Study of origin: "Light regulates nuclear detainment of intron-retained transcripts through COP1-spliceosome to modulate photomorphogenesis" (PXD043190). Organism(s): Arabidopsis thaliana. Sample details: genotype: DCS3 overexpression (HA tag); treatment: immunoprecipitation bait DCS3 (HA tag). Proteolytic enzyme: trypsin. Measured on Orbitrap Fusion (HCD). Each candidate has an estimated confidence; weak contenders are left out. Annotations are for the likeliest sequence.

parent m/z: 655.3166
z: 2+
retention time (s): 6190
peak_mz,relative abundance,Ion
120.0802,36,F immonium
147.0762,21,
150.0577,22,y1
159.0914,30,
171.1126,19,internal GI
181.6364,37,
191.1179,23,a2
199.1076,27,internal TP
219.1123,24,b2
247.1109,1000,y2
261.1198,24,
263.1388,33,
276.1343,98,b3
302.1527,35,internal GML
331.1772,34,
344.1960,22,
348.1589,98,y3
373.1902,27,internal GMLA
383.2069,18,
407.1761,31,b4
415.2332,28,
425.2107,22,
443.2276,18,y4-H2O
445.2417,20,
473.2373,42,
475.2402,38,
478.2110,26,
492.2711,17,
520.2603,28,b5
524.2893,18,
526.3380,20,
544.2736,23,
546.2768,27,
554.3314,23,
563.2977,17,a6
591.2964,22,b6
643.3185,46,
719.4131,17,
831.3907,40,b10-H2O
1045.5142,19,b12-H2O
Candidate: AFGMLAGGSGITPM [very high]
PTMs: none
Chemical formula: C57H92N14O17S2
Backbone bonds with an ion: 8 of 13
Precursor neutral mass: 1308.619 Da
Peptide ends: one end was not made by the enzyme
Order not shown by the fragments: A1-F2, G7-I11